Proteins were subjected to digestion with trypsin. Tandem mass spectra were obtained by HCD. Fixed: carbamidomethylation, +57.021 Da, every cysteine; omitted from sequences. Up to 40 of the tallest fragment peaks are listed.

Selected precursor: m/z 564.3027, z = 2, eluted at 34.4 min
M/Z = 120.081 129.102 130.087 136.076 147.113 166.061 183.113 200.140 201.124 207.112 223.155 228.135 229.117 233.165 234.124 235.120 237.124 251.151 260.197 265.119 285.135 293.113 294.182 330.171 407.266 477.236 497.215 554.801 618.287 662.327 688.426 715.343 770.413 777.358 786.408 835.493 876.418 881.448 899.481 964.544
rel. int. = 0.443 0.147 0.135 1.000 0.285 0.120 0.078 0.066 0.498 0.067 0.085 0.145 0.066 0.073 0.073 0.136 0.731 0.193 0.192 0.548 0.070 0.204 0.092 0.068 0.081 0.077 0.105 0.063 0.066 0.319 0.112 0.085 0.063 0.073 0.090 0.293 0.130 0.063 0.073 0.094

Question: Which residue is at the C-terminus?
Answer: K (lysine).

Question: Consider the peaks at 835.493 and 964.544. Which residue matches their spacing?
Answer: Gap: 129.051 | Match: glutamate (E) | Residue mass: 129.043

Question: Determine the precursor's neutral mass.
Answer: Result 1126.591 Da; calc: (m/z − 1.00728) × 2.

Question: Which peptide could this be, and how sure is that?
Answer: YEFSLEVIK, 0.99

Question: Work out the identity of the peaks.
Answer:
ion	m/z
imm F	120.081
y1-H2O	129.102
y1-NH3	130.087
imm Y	136.076
y1	147.113
int(SL-H2O)	183.113
int(SL)	201.124
int(EV)	229.117
y2	260.197
a2	265.119
b2	293.113
int(EFSL)	477.236
y6	688.426
y7	835.493
y8	964.544